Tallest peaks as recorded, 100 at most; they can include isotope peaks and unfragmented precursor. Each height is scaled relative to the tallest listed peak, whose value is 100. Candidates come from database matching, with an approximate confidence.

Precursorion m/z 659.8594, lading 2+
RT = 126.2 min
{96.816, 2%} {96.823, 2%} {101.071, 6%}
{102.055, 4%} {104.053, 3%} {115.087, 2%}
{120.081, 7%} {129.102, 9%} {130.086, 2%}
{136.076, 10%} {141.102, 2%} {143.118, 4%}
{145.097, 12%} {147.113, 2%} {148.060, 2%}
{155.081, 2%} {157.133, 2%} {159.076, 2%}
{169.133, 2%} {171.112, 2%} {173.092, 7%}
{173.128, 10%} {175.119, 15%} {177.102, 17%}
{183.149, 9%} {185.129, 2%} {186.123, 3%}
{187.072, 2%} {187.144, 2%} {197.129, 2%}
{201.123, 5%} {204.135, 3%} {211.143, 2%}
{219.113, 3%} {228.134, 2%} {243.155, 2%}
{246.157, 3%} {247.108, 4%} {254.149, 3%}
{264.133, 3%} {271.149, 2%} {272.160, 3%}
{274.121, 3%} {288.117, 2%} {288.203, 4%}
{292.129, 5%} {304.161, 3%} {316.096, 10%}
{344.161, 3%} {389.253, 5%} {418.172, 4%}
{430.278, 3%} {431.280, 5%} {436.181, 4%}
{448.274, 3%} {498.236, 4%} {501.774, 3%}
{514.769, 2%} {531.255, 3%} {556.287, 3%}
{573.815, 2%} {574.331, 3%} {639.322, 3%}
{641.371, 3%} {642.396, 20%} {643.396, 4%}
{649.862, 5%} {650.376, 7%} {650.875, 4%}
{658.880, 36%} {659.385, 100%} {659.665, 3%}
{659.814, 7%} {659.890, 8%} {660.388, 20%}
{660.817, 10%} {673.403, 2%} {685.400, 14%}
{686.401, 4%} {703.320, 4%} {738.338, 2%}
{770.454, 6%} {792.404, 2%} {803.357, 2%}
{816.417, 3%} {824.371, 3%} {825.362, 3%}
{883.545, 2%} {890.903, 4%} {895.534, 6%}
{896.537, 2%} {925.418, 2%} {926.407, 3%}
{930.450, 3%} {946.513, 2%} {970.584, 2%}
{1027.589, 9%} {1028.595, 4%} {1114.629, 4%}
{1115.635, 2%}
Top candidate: [Carbamidomethyl]-FSGSLQPGVTLR
Confidence: highly likely, 85%
Other contenders: another sequence or form [less likely, 15%]
Mods: carbamidomethylation on the N-terminus
Calculated monoisotopic mass: 1317.7041 Da
Mass error: +0.1 ppm
Matched intensity: 23%
Measured neutral mass: 1317.704 Da
Peak labels:
175.119 y1
288.203 y2
389.253 y3
642.396 y6
770.454 y7
883.545 y8
970.584 y9
1027.589 y10
1114.629 y11
292.129 b2
436.181 b4
930.450 b9
274.121 b2-H2O
418.172 b4-H2O
531.255 b5-H2O
177.102 a1
264.133 a2
254.149 internal PGV
101.071 imm(Q)
120.081 imm(F)
643.396 y6 13C
1028.595 y10 13C
1115.635 y11 13C

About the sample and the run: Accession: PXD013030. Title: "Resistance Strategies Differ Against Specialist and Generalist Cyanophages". Experimental condition: organism: Synechococcus; treatment: uninfected. Protein cleavage by trypsin. The spectra come from Q Exactive, and fragmentation was by HCD.